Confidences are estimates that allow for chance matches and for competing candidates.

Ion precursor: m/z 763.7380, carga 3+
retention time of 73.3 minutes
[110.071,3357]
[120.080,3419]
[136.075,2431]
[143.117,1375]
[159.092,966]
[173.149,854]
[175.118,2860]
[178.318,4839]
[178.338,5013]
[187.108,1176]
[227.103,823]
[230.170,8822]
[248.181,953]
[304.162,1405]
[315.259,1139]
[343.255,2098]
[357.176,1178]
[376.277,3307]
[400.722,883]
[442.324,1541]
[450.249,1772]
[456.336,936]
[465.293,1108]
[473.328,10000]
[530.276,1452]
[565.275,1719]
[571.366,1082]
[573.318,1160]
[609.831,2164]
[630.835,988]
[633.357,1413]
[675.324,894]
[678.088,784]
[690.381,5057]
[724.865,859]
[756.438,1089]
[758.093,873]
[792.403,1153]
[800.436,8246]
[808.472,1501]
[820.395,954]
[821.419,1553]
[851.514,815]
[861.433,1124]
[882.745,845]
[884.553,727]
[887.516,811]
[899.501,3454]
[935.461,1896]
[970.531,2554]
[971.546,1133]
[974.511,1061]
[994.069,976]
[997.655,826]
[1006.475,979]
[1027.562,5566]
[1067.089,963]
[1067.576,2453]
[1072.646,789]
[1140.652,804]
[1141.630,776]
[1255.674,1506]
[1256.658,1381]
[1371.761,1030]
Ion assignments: 376.28 (y1+), 473.33 (y2+), 633.36 (y3+), 690.38 (y4+), 821.42 (y5+), 935.46 (y6+), 343.26 (b1+), 442.32 (b2+), 571.37 (b3+), 800.44 (b5+), 899.50 (b6+), 970.53 (b7+), 1027.56 (b8+), 1140.65 (b9+), 1255.67 (b10+), 315.26 (a1+), 357.18 (AGID internal), 230.17 (whole tag)
Potential peptides:
#1 (tmt)-LVENDVAGIDVNMGC(cam)PK(tmt) - 0.99
PTMs: a TMT 6/10/11-plex tag on the N-terminus, carbamidomethylation on C15 and a TMT 6/10/11-plex tag on K17; Formula: C92[13C]8H167N23[15N]2O31S2; Mass error: +0.5 ppm; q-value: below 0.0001; Organism: Homo sapiens; Order not fixed by the main ion series: N4-D5

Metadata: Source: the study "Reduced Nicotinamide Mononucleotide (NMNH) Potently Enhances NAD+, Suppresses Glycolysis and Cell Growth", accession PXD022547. The sample under study is from Homo sapiens. Conditions of this sample: material: cultured cells. The digesting enzyme was trypsin. Recorded with HCD fragmentation (instrument: Orbitrap Fusion Lumos).